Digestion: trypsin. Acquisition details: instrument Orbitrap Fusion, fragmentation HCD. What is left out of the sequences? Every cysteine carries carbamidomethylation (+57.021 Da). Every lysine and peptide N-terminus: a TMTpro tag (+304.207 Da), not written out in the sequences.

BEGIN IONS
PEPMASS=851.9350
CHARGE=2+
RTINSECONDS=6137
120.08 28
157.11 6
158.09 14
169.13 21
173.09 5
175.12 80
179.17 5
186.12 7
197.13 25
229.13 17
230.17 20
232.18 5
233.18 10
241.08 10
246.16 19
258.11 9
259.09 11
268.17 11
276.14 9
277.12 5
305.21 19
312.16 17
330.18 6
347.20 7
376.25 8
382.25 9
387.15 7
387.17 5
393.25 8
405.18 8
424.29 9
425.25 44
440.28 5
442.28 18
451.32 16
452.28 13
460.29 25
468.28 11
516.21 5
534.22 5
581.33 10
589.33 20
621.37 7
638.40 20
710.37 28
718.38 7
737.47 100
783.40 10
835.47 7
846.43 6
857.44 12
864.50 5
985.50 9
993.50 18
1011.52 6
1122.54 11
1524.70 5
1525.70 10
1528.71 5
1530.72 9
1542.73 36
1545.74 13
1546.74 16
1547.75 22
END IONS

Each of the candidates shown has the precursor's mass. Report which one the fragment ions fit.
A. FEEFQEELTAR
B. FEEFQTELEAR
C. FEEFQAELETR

(A)

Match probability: 99%
Labelled peaks: imm(F) = 120.08, y1-H2O = 157.11, y1-NH3 = 158.09, y1 = 175.12, y2-NH3 = 229.13, y2 = 246.16, intact tag = 305.21, y3-NH3 = 330.18, y3 = 347.20, int QEE = 387.15, int EFQ-H2O = 387.17, int EFQ = 405.18, a1 = 424.29, y4-H2O = 442.28, b1 = 452.28, y4 = 460.29, int EEFQ = 534.22, b2 = 581.33, y5 = 589.33, b3 = 710.37, y6 = 718.38, y7 = 846.43, b4 = 857.44, b5 = 985.50, y8 = 993.50, y9 = 1122.54